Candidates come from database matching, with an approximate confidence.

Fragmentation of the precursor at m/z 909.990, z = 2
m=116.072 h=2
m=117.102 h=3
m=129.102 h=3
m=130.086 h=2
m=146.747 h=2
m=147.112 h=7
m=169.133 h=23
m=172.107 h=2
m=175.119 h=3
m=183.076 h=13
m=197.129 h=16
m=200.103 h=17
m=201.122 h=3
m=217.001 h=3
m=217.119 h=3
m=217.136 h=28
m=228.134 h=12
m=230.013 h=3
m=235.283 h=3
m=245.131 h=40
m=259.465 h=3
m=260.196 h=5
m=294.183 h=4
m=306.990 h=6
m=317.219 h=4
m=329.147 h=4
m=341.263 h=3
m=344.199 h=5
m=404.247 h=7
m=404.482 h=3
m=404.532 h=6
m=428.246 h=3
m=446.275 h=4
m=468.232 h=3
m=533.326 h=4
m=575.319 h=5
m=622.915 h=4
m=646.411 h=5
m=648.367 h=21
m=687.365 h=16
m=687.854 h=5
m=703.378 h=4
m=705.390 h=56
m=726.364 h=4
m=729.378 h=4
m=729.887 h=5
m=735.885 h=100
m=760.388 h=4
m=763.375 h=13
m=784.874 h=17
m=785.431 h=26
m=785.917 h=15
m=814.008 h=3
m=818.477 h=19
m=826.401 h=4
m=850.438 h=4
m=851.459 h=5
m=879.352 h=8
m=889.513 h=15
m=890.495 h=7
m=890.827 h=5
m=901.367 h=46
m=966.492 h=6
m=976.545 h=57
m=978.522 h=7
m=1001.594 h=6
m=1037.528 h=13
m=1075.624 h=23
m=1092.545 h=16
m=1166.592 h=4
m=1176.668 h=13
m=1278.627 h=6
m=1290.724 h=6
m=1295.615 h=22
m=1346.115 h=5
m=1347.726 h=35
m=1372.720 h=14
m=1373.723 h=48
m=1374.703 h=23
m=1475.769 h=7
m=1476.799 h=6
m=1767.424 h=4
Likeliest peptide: IMVQGNTVSAIGPFSGLK [high, 99%]
Elemental formula: C81H135N21O24S | Calculated mass: 1817.9710 Da | Cleavages seen: 15 of 17 | From protein: KRR1 small subunit processome component homolog (KRR1, Q13601) | Protein positions: 183-200 | Organism: Homo sapiens | Observed mass: 1817.965 Da | Order not shown by the fragments: I1-M2, P13-F14
Marked peaks: {"y1-H2O": 129.102, "y1-NH3": 130.086, "y1": 147.112, "a2": 217.136, "b2": 245.131, "y2": 260.196, "y3": 317.219, "b3": 344.199, "y4": 404.247, "y6": 648.367, "y7": 705.390, "b7-H2O": 726.364, "y15-H2O++": 729.378, "y15-NH3++": 729.887, "y8": 818.477, "b8-NH3": 826.401, "y9": 889.513, "y10": 976.545, "y11": 1075.624, "y12": 1176.668, "y13": 1290.724, "y14": 1347.726, "y15": 1475.769}

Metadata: The sample under study is from Homo sapiens. Note that fragmentation was by HCD.